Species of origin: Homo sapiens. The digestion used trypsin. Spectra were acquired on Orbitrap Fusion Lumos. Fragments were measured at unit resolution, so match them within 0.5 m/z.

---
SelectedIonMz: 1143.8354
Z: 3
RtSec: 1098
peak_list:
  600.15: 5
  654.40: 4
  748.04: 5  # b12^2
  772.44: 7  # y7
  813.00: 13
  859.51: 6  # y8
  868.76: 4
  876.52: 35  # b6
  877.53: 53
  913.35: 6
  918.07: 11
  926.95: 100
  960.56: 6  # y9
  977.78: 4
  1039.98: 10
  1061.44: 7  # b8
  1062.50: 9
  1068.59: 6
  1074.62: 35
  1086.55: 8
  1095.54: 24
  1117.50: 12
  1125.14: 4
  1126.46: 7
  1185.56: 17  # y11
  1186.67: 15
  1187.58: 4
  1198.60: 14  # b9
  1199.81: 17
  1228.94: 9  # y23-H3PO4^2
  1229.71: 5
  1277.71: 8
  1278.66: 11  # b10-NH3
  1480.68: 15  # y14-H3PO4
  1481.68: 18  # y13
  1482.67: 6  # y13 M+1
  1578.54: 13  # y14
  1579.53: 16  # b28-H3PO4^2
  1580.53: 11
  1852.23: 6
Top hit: (tmt)-SSEEVDGQHPAQEEVPES(ph)PQTSGPEAENR
Confidence in the match: high, 90%
Alternative assignments: none
Modified residues: a TMT 6/10/11-plex tag on the N-terminus and phosphorylation on S18
Formula: C134[13C]4H215N39[15N]O60P
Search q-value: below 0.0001
Protein match: CapZ-interacting protein (RCSD1, Q6JBY9)
Residues: 267-295
Species: Homo sapiens